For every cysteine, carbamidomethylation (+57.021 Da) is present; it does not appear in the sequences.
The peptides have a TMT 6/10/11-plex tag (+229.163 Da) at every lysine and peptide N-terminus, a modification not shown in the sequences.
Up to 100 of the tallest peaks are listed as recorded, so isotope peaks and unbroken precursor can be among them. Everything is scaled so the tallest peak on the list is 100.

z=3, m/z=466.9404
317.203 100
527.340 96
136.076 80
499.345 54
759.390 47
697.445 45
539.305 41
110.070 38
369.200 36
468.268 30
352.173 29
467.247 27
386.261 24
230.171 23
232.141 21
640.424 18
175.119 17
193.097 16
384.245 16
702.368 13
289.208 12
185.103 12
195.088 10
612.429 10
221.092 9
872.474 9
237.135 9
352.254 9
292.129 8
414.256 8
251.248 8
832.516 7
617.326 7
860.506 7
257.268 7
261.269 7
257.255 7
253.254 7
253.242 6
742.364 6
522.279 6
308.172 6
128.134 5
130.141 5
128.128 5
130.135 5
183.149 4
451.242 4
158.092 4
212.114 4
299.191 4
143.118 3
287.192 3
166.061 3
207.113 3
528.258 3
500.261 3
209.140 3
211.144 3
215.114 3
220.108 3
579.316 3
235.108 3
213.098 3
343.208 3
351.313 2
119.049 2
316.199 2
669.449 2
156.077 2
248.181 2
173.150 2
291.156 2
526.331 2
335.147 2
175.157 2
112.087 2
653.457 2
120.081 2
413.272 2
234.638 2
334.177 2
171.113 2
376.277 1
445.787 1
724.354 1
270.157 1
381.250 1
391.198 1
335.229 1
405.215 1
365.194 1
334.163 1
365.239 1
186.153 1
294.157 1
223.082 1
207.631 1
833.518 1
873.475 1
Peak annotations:
317.203  b1
527.340  b3
136.076  immonium Y
499.345  a3
759.390  y7
697.445  b5
539.305  y5
110.070  immonium H
369.200  y3
352.173  y3-NH3
386.261  a2
230.171  whole tag
232.141  y2
640.424  b4
175.119  y1
193.097  int GY-CO
702.368  y6
289.208  a1
185.103  y3^2
195.088  int HG
612.429  a4
221.092  int GY
872.474  y8
237.135  int VH
292.129  int GYA
414.256  b2
832.516  a6
860.506  b6
742.364  y7-NH3
522.279  y5-NH3
308.172  int AVH
128.134  reporter
130.141  reporter
128.128  reporter
130.135  reporter
183.149  int PL-CO
451.242  y4-NH3
158.092  y1-NH3
143.118  int LG-CO
207.113  int YA-CO
209.140  int VH-CO
211.144  int PL
215.114  y2-NH3
235.108  int YA
669.449  a5
112.087  immonium R-NH3
234.638  y4^2
334.177  int LGY
171.113  int LG
270.157  y5^2
381.250  int PLLG
391.198  int GYAV
405.215  int LGYA
365.194  int AVHG
294.157  int VHG
833.518  a6 M+1
873.475  y8 M+1
Sequences that fit:
1. SPLLGYAVHGR 0.99
Modifications: only the fixed ones
Formula: C61[13C]4H104N17[15N]O16
Theoretical neutral mass: 1397.7982 Da
Mass error: +0.8 ppm
Matched intensity: 82%
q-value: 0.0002
From protein: Filamin (MGAL_10B000650, A0A8B6DL76)
Residues: 1726-1736

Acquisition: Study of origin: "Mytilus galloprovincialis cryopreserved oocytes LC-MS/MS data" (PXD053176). Organism: Mytilus galloprovincialis. Conditions of this sample: material: oocytes; multiplexed conditions: seawater control, DMSO 1.5 M, ethylene glycol 1.5 M, each cryoprotectant with flash freezing or monitored slow freezing; fraction: 6. The peptides result from digestion with trypsin. Spectrometer: LTQ Orbitrap Elite.